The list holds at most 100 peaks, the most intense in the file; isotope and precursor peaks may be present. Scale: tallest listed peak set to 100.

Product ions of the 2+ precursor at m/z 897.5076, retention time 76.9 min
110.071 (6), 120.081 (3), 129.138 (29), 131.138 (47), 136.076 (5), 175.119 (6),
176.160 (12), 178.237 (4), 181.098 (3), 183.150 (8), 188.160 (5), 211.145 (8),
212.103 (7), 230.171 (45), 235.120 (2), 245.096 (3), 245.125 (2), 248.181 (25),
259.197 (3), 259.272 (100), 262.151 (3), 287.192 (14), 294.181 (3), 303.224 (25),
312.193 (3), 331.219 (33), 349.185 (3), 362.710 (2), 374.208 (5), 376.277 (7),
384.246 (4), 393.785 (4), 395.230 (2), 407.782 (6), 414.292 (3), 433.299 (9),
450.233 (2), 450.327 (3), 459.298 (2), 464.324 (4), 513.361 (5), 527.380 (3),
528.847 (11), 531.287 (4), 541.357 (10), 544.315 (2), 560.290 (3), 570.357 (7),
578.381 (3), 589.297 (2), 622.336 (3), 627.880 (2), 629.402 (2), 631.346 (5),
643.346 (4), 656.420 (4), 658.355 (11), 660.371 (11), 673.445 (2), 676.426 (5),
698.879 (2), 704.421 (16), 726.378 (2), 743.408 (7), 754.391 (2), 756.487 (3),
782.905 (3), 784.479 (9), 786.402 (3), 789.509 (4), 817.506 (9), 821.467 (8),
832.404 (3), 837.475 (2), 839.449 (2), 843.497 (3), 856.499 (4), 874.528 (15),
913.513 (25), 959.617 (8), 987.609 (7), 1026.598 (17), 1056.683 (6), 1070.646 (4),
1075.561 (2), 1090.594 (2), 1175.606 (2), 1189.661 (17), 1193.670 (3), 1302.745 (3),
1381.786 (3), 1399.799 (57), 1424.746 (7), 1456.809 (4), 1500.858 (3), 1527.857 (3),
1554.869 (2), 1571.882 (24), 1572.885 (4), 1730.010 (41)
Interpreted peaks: y13-CH4SO+ = 1399.799; tag reporter = 131.138; tag ion = 230.171; b1+ = 331.219; tag reporter = 129.138; a1+ = 303.224; y9-CH4SO+ = 913.513; y11-CH4SO+ = 1189.661; y10-CH4SO+ = 1026.598; b4+ = 704.421; b6+ = 874.528; y6+ = 660.371; b3+ = 541.357; b5+ = 817.506; a7+ = 959.617; y7-CH4SO+ = 743.408; b7+ = 987.609; y1+ = 175.119; Imm-Y = 136.076; a3+ = 513.361; a4+ = 676.426; b8-CH4SO+ = 1070.646; y6-NH3+ = 643.346; a5+ = 789.509; y12-CH4SO+ = 1302.745; y3+ = 349.185; y2+ = 262.151; y4+ = 450.233; y10+ = 1090.594; y2-NH3+ = 245.125
Match: (tmt)-TPIYIGIM(ox)PLTSSR
Estimated confidence: very strong
Bond coverage: 11 of 13; Source protein: Bifunctional homocysteine S-methyltransferase/5,10-methylenetetrahydrofolate reductase (yitJ, O06745); Protein positions: 513-526; Protein's organism: Bacillus subtilis; Order taken from the database: P2-I3, P9-L10

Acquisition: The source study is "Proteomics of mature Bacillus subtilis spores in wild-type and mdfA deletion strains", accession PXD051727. This one is from Bacillus subtilis PY79. The sample: strain: PY79; material: mature spores; extract: high pH reversed-phase peptide fraction; fraction: 7. Proteins were digested with trypsin. Measurements were performed with Orbitrap Fusion as the instrument.